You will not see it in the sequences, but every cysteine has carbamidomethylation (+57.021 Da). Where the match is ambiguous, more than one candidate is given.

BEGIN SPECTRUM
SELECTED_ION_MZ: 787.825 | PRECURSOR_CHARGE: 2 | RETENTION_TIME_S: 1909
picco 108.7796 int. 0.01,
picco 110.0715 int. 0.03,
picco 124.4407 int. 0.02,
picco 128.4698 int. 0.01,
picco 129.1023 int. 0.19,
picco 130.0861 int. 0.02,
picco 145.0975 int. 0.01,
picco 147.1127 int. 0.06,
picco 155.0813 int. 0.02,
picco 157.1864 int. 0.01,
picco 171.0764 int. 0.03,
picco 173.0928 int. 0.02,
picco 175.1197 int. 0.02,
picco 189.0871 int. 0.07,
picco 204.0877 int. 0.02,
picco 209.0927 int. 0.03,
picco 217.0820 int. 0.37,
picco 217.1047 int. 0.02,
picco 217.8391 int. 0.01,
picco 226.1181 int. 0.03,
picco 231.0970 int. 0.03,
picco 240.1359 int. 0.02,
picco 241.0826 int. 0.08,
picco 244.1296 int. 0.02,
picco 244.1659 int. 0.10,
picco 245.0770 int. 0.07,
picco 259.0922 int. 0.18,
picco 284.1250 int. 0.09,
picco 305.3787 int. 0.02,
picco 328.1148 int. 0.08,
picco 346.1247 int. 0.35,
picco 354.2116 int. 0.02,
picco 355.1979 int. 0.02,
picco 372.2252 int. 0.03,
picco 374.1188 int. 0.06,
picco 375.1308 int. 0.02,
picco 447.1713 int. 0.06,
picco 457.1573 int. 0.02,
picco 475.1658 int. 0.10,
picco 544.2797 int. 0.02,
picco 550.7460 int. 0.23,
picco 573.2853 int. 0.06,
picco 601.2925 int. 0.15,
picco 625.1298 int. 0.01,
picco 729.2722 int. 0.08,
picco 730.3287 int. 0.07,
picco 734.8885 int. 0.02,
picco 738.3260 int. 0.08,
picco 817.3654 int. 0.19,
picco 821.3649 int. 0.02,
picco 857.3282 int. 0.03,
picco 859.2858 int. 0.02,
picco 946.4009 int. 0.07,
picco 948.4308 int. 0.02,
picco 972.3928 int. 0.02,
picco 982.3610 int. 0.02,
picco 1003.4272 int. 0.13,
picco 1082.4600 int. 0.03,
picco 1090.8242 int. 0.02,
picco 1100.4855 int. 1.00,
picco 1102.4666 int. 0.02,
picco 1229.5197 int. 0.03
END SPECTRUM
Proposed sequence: TDEEPGESEGGDQPK [firm, 99%]
Modifications: none | Explained intensity: 84% | Protein's organism: Homo sapiens
Identified fragments: y1 = 147.1127; y2 = 244.1659; y3 = 372.2252; y5 = 544.2797; y6 = 601.2925; y7 = 730.3287; y8 = 817.3654; y9 = 946.4009; y10 = 1003.4272; y11 = 1100.4855; y11++ = 550.7460; y12 = 1229.5197; b2 = 217.0820; b3 = 346.1247; b4 = 475.1658; y1-H2O = 129.1023; y1-NH3 = 130.0861; y3-H2O = 354.2116; y3-NH3 = 355.1979; y11-H2O = 1082.4600; b3-H2O = 328.1148; b4-H2O = 457.1573; a2 = 189.0871; a4 = 447.1713; internal PG = 155.0813; internal QP = 226.1181; internal EE-CO = 231.0970; internal EE-H2O = 241.0826; internal DE = 245.0770; internal EE = 259.0922; internal EPG = 284.1250; internal DEE = 374.1188

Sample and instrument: Sample organism: Homo sapiens. The proteins were cleaved with trypsin. Dissociation method: HCD.